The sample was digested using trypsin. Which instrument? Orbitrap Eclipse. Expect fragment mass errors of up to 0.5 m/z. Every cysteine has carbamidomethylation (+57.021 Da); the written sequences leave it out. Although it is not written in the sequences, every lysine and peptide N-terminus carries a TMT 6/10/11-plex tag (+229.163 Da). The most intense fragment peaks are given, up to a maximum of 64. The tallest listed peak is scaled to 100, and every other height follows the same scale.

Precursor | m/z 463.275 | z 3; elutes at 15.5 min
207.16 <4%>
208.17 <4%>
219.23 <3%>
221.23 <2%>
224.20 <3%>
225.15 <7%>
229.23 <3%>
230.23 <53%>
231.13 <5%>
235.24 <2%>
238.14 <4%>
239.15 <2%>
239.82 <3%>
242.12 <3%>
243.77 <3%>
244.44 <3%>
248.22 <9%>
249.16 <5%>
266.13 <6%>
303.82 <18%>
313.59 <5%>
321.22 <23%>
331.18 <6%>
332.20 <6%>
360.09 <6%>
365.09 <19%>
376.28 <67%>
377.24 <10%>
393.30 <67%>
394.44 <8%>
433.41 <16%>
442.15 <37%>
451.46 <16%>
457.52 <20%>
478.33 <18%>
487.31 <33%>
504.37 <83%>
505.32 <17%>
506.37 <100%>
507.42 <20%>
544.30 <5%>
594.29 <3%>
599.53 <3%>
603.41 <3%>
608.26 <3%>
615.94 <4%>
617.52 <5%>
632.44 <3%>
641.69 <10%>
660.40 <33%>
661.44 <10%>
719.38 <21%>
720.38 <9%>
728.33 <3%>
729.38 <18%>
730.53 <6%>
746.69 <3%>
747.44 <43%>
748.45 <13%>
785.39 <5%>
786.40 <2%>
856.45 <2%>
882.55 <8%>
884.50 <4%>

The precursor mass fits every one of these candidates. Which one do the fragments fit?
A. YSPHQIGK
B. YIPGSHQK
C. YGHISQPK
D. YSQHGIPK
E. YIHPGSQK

B fits best. Compare the matched b and y ions: 5 for A, 15 for B, 4 for C, 4 for D and 7 for E.

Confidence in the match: 99%
Fragment assignments: 506.37 -> b2; 504.37 -> y2; 393.30 -> b1 or y5(2+); 376.28 -> y1; 747.44 -> b5; 442.15 -> y6(2+); 487.31 -> y2-NH3; 660.40 -> b4; 321.22 -> y3(2+); 507.42 -> b2 M+1; 457.52 -> prec-H2O(3+); 478.33 -> a2; 505.32 -> y2 M+1; 748.45 -> b5 M+1; 377.24 -> y1 M+1; 661.44 -> b4 M+1; 882.55 -> y6; 785.39 -> y5; 884.50 -> b6; 603.41 -> b3; 786.40 -> y5 M+1